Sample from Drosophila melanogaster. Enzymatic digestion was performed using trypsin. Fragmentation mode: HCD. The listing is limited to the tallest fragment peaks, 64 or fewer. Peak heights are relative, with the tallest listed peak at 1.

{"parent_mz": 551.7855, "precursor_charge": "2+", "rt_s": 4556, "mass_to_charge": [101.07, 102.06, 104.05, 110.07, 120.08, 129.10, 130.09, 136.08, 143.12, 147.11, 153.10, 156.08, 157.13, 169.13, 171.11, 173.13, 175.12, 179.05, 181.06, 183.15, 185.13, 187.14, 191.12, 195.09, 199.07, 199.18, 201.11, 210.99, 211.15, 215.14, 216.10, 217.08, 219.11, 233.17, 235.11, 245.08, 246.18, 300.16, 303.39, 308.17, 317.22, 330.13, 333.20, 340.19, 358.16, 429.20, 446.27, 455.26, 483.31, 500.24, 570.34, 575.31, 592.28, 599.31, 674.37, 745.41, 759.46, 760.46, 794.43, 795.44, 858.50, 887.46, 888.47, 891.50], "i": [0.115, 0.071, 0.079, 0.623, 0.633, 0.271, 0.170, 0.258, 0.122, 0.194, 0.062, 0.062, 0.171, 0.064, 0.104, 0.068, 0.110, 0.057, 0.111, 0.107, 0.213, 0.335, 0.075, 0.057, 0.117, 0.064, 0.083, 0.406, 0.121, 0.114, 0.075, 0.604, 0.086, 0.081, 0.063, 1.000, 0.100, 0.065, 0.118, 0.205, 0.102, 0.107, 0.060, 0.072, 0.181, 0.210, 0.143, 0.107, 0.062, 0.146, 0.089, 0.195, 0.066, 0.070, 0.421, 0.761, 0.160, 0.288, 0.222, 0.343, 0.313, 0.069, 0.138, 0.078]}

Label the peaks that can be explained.
y1 +K = 147.11 | y2 +V = 246.18 | y3 +A = 317.22 | y4 +E = 446.27 | y5 +E = 575.31 | y6 +V = 674.37 | y7 +A = 745.41 | y8 +I = 858.50 | b2 +DE = 245.08 | b3 +I = 358.16 | b4 +A = 429.20 | y1-18 = 129.10 | y1-17 = 130.09 | a2 = 217.08 | int AVE = 300.16 | int EEA = 330.13 | imm E = 102.06

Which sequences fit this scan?
DEIAVEEAVK [99%]

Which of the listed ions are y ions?
y1, y2, y3, y4, y5, y6, y7 and y8.